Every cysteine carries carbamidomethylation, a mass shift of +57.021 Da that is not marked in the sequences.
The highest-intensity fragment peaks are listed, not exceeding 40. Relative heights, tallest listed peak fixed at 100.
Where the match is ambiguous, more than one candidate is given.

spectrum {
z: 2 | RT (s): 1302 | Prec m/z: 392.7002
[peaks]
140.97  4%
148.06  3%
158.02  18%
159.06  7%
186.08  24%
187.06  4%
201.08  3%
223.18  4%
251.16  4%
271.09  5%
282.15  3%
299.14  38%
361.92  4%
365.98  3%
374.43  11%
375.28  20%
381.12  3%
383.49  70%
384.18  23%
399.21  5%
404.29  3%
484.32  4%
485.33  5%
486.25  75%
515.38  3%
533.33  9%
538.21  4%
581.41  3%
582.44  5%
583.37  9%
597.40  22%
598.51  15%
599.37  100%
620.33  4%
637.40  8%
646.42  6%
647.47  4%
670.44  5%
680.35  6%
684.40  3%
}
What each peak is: y1 at 148.06, y3 at 399.21, y4 at 486.25, y5 at 599.37, y6 at 670.44, b2 at 186.08, b3 at 299.14, b6 at 637.40, y3-H2O at 381.12, y5-H2O at 581.41, b3-NH3 at 282.15, b5-NH3 at 484.32, b6-NH3 at 620.33, a2 at 158.02, prec-H2O++ at 383.49
First choice: NALSDK(+8)E - almost certain
Modified residues: a heavy SILAC label on K6; Elemental formula: C25[13C]6H53N7[15N]2O14; Error: +0.6 ppm; Explained intensity: 66%; Protein: Uncharacterized protein (NWMN_1645, A0A0H3K8U0); Protein's organism: Staphylococcus aureus; Measured neutral mass: 783.386 Da

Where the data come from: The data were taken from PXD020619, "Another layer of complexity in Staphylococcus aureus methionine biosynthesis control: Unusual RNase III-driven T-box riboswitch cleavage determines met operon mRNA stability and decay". Source species: Staphylococcus aureus subsp. aureus str. Newman. The proteins were cleaved with trypsin. Which fragmentation method? CID. Expect fragment mass errors of up to 0.5 m/z.